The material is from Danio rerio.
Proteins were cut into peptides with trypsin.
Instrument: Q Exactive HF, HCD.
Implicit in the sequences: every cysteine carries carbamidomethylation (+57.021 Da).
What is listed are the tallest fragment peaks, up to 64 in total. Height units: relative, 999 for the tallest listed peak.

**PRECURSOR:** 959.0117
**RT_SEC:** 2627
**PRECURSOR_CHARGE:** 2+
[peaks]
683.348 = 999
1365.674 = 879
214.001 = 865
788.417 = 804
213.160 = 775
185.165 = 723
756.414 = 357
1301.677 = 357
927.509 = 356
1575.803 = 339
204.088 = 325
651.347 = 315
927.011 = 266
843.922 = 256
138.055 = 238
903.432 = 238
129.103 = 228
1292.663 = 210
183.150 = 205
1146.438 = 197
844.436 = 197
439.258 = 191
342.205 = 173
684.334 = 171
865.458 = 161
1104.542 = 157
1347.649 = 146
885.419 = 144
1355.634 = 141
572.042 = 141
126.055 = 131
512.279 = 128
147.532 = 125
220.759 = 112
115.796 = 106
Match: VIEPLPAAM[Oxidation]VRPDTTYK, 90%
Mods: oxidation on M9
Mass error: +0.6 ppm
Matched intensity: 64%
Bond coverage: 5 of 16
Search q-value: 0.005
Protein's organism: Danio rerio
Order not fixed by the main ion series: V1-I2, P6-D13, T14-K17
Annotation: [(129.103, "y1-18"), (185.165, "a2"), (213.160, "b2"), (342.205, "b3"), (439.258, "b4"), (512.279, "y4"), (651.347, "y12-64^2+"), (683.348, "y12^2+"), (756.414, "y14-64^2+"), (788.417, "y14^2+"), (843.922, "y15-18^2+"), (844.436, "y15-17^2+"), (927.011, "precursor-64^2+"), (927.509, "precursor-64^2+ isotope"), (1347.649, "y12-18"), (1365.674, "y12"), (1575.803, "y14")]